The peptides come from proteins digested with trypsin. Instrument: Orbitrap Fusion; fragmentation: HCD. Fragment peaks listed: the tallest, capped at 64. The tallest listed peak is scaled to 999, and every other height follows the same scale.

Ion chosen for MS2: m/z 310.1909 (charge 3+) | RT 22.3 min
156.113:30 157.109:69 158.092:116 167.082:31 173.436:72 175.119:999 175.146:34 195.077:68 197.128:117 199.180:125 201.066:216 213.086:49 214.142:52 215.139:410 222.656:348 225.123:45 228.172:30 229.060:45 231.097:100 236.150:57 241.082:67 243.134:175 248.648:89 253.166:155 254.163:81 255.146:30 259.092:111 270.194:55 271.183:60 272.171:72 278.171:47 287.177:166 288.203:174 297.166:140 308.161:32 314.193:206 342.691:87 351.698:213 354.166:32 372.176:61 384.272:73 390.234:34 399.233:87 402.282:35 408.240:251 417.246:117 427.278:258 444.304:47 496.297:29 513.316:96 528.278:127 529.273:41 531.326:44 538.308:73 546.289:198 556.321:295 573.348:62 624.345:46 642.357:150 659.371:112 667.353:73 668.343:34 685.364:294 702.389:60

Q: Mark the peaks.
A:
175.119: y1 +R
444.304: y3 +LR
222.656: y3^2+
573.348: y4 +E
287.177: y4^2+
702.389: y5 +E
351.698: y5^2+
408.240: y6^2+ +L
157.109: y1-H2O
158.092: y1-NH3
314.193: y2-NH3
427.278: y3-NH3
214.142: y3-NH3^2+
556.321: y4-NH3
278.171: y4-H2O^2+
685.364: y5-NH3
342.691: y5-H2O^2+
399.233: y6-H2O^2+
199.180: a2
215.139: internal LE-CO
225.123: internal LE-H2O
231.097: internal EE-CO
241.082: internal EE-H2O
243.134: internal LE
259.092: internal EE
270.194: internal LR
354.166: internal LEE-H2O
372.176: internal LEE
528.278: internal EELR

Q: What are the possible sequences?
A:
1. ILEELRR	firm

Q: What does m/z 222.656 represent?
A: What appears at m/z 222.656 is y3^2+, namely the last 3 residues (LRR), charge 2+.

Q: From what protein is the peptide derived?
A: Hydrolase (CD630_20080, Q187X6), residues 22 to 28.

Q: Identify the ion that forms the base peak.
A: m/z 175.119, ion y1, the last residue (R), charge 1+.

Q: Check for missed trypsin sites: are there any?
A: Number missed: 1, directly after R6.